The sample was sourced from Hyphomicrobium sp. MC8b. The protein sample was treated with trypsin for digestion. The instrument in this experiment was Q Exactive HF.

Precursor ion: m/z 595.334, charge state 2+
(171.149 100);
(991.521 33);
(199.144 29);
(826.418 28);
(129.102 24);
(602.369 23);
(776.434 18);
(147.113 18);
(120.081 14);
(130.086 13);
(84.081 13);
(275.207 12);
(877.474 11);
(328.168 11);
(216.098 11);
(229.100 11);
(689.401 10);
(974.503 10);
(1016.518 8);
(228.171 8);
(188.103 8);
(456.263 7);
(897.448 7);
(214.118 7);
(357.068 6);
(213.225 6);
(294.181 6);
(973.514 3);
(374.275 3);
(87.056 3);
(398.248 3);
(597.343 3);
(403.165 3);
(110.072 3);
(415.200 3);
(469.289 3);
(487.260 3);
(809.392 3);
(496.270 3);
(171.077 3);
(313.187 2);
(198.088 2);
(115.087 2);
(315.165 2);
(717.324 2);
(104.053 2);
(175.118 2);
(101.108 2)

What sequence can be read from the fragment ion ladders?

Converting the precursor at m/z 595.334 (2+) to neutral mass gives 1188.653 Da.

y ladder, read from the C-terminal end, beginning with water plus a proton (19.018):
y1 147.113: +128.095 = K
y2 275.207: +128.094 = K
y3 374.275: +99.068 = V
y ion 776.434: +402.159 = a gap of unknown composition
y ion 877.474: +101.040 = T
y ion 991.521: +114.047 = N
Subtract the last y ion from the whole peptide (MH+): 198.14 = a mass that would fit V + V

For the b series, read from the N-terminus and start from a proton (1.007):
b2 199.144: +198.137 = a mass that would fit V + V
b3 313.187: +114.043 = N

Reading, N- to C-terminus: [gap 198.137]NT[gap 402.159]VKK (unresolved stretches are given as masses).

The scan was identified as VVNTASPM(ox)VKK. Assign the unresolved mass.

- VV: calculated 198.137, observed 198.137
- ASPM(ox): calculated 402.157, observed 402.159
The whole peptide comes to 1188.654 Da, against 1188.653 measured.

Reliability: very high
Fragment matches:
K-NH3 immonium: 84.081
N immonium: 87.056
K immonium: 101.108
M immonium: 104.053
y1-H2O: 129.102
y1-NH3: 130.086
y1: 147.113
a2: 171.149
internal-NT-CO: 188.103
internal-NT-H2O: 198.088
b2: 199.144
internal-VN: 214.118
internal-NT: 216.098
internal-VK: 228.171
y2: 275.207
b3: 313.187
internal-VNT: 315.165
y3: 374.275
internal-ASPM(ox): 403.165
y9-H2O^2: 487.260
y9^2: 496.270
y7: 776.434
y8: 877.474
b9-H2O: 897.448
y9-H2O: 973.514
y9-NH3: 974.503
y9: 991.521